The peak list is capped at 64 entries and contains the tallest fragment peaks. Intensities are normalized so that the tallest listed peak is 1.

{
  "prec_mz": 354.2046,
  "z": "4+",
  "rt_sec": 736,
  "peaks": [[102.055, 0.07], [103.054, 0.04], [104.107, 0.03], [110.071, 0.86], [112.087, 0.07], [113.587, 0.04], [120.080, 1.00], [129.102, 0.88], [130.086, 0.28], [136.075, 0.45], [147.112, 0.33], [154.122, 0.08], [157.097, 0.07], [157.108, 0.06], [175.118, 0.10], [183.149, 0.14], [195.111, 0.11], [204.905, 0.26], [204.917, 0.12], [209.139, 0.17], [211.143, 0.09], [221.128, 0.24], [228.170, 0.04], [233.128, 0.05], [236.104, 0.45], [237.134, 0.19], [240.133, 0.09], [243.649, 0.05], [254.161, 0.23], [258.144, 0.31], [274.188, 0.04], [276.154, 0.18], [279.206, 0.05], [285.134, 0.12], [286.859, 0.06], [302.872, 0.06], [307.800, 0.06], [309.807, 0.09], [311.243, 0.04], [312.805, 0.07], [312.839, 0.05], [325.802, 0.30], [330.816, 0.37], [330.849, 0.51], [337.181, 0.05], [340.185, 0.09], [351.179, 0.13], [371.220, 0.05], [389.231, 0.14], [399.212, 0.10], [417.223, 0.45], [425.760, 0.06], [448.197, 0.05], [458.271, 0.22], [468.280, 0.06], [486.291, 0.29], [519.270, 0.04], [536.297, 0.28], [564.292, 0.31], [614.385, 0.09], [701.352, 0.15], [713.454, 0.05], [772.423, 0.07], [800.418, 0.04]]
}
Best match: RPYFHVKPLEK (very high)
Molecular formula: C68H104N18O15
Error: -2.5 ppm
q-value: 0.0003
Taxon: Mus musculus
Measured neutral mass: 1412.789 Da
Annotated peaks: 147.112 (y1); 276.154 (y2); 486.291 (y4); 243.649 (y4++); 614.385 (y5); 713.454 (y6); 425.760 (y7++); 254.161 (b2); 417.223 (b3); 564.292 (b4); 701.352 (b5); 351.179 (b5++); 800.418 (b6); 129.102 (y1-H2O); 130.086 (y1-NH3); 258.144 (y2-H2O); 468.280 (y4-H2O); 237.134 (b2-NH3); 399.212 (b3-H2O); 389.231 (a3); 536.297 (a4); 772.423 (a6); 183.149 (PL-CO internal); 211.143 (PL internal); 228.170 (VK internal); 285.134 (FH internal); 340.185 (PLE internal); 448.197 (YFH internal); 102.055 (imm. E); 110.071 (imm. H); 112.087 (imm. R-NH3); 120.080 (imm. F); 136.075 (imm. Y)

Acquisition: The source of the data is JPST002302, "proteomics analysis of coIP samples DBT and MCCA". Source organism: Mus musculus. Sample conditions: genotype: wild type; treatment: IgG control pull-down. The peptides result from digestion with trypsin. The peptide ions were fragmented by HCD; the mass spectrometer was Q Exactive.